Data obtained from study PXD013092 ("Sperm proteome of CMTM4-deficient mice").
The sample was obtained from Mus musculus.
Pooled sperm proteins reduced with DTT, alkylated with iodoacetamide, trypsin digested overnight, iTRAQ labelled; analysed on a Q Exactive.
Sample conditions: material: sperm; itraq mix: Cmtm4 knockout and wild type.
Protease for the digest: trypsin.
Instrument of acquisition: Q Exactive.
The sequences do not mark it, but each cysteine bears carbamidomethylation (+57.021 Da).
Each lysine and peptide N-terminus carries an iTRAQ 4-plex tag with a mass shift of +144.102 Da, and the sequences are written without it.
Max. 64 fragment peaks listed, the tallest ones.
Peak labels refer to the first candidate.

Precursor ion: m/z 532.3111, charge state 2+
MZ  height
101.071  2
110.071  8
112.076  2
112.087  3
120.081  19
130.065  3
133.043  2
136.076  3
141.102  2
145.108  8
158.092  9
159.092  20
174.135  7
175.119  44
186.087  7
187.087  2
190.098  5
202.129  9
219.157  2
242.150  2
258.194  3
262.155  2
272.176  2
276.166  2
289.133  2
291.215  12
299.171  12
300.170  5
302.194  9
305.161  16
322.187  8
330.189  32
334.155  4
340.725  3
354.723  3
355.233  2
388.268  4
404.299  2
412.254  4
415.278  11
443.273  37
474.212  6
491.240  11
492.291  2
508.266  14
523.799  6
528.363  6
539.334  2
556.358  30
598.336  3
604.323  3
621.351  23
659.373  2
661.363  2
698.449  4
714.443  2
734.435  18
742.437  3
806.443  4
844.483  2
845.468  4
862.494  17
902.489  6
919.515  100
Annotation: 175.119 y1 +R | 322.187 y2 +F | 508.266 y3 +W | 621.351 y4 +L | 734.435 y5 +I | 862.494 y6 +Q | 202.129 b1 +G | 330.189 b2 +Q | 443.273 b3 +I | 556.358 b4 +L | 742.437 b5 +W | 158.092 y1-NH3 | 305.161 y2-NH3 | 491.240 y3-NH3 | 604.323 y4-NH3 | 845.468 y6-NH3 | 539.334 b4-NH3 | 174.135 a1 | 302.194 a2 | 415.278 a3 | 528.363 a4 | 714.443 a5 | 523.799 parent-NH3 2+ | 242.150 QI internal | 272.176 LW-CO internal | 300.170 LW internal | 334.155 WF internal | 355.233 QIL internal | 101.071 immonium Q | 112.087 immonium R-NH3 | 120.081 immonium F | 159.092 immonium W | 145.108 cleaved tag
Sequence: GQILWFR
Confidence in the match: 99%
PTMs: only the fixed ones | Elemental formula: C49[13C]3H78N13[15N]O10 | Error: -1.9 ppm | Explained intensity: 65% | Observed mass: 1062.608 Da | Residues the ladder does not order: none